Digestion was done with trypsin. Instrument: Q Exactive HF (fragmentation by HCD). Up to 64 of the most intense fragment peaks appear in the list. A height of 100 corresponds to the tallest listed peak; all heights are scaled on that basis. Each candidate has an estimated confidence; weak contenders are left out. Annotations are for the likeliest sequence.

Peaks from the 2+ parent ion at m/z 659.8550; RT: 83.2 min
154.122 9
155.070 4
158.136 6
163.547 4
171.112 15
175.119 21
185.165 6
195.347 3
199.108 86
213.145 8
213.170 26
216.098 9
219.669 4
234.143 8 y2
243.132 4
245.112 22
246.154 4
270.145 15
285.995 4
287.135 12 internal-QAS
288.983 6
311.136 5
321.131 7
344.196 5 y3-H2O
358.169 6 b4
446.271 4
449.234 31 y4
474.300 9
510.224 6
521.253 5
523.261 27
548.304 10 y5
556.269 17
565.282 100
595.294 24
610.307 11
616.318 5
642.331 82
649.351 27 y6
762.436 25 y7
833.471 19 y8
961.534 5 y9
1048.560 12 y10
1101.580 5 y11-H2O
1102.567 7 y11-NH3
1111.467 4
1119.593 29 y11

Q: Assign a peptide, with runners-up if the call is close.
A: AQASQALTVSQSK
Conf.: 0.99

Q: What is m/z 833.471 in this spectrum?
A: That peak, m/z 833.471, is y8: the last 8 residues (ALTVSQSK), charge 1+.

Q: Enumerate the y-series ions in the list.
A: y2, y4, y5, y6, y7, y8, y9, y10 and y11.

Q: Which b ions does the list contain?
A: b4.

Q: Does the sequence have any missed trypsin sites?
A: The peptide contains none.